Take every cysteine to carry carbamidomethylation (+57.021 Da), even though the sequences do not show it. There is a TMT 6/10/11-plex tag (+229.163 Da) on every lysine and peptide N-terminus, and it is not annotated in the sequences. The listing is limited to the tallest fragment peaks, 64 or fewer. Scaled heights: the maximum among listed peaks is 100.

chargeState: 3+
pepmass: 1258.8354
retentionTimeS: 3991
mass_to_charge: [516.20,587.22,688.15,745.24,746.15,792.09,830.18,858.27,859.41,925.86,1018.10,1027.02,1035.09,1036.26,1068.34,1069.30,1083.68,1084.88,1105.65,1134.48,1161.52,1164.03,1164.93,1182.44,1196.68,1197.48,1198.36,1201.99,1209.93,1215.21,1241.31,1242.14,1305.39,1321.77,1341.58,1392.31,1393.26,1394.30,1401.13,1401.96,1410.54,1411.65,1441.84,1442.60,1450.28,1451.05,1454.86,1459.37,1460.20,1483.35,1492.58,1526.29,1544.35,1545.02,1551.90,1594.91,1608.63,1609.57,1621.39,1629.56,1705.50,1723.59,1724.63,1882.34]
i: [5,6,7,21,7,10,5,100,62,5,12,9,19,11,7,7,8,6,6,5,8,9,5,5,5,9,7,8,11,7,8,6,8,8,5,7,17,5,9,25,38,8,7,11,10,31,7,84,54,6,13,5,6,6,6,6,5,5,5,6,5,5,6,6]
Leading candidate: GASAATGIPLES[Phospho]DEDSNDNDNDLENENCM[Oxidation]HTN
Estimated probability: 0.75
Other possibilities: GASAATGIPLESDEDS[Phospho]NDNDNDLENENCM[Oxidation]HTN, 0.25
Protein match: Ubiquitin carboxyl-terminal hydrolase 15 (Usp15, Q8R5H1); Position in protein: 950-981
Explained peaks (top candidate):
* 792.09 = y6
* 1035.09 = y8 +NE
* 1392.31 = y11 +DLE
* 1621.39 = y13 +DN
* 925.86 = y15++ +DN
* 1083.68 = y18++ +DSN
* 1410.54 = y23++
* 1459.37 = y24++ +P
* 1544.35 = y26++ +GI
* 1594.91 = y27++ +T
* 516.20 = b4
* 587.22 = b5 +A
* 688.15 = b6 +T
* 745.24 = b7 +G
* 858.27 = b8 +I
* 1197.48 = b11 +PLE
* 1608.63 = b14 +S[Phospho]DE
* 1723.59 = b15 +D
* 1492.58 = b26++
* 1705.50 = b15-H2O
* 1450.28 = y24-NH3++ or y24-H2O++
* 746.15 = b7 isotope
* 859.41 = b8 isotope
* 1036.26 = y8 isotope
* 1198.36 = b11 isotope
* 1609.57 = b14 isotope
* 1724.63 = b15 isotope

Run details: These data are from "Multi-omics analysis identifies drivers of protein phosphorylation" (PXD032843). The sample derives from Mus musculus. Sample conditions: strain: Collaborative Cross strains (mixed in multiplex); material: liver; treatment: fasted 6 hours; extract: Fe-NTA phosphopeptide enrichment; multiplexed samples: male and female mice of 58 Collaborative Cross strains plus pooled reference. The protein sample was treated with trypsin for digestion. Fragmentation by CID. Fragment m/z values are accurate only to about 0.5.